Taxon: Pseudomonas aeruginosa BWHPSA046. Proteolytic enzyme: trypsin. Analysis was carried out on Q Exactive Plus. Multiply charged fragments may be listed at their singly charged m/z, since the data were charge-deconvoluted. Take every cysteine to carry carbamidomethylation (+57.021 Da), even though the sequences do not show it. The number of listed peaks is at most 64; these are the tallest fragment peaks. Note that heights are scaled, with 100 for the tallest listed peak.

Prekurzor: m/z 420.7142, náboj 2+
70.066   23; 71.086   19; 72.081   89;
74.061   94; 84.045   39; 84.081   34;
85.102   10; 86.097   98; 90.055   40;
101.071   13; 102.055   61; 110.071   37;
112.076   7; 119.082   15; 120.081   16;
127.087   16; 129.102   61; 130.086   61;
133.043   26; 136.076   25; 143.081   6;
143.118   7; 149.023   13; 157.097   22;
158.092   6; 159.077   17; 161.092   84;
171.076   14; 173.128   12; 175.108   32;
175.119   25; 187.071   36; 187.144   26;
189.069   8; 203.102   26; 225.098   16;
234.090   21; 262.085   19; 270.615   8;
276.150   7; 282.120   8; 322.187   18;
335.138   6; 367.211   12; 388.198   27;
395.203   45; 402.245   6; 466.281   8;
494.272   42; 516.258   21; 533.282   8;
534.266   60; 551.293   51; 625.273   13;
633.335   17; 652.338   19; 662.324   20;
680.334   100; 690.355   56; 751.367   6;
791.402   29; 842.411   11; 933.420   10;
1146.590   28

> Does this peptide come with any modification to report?
No modifications to list.

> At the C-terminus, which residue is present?
Alanine (A)

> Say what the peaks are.
72.081 [V immonium], 84.045 [E-18 immonium], 86.097 [L/I immonium], 90.055 [y1], 102.055 [E immonium], 110.071 [H immonium], 143.081 [y2-18], 161.092 [y2], 225.098 [b2], 276.150 [b6(2+)], 282.120 [b3], 367.211 [a4], 395.203 [b4], 494.272 [b5], 533.282 [b6-18], 551.293 [b6], 652.338 [a7], 662.324 [b7-18], 680.334 [b7], 751.367 [b8]

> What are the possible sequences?
HSGLVGEAA 99%

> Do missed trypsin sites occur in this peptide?
No, none.

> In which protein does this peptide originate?
oligopeptidase A (ALP65_04096, A0A3M5D280), residues 688 to 696 (not unique: other genes encoding it, 3).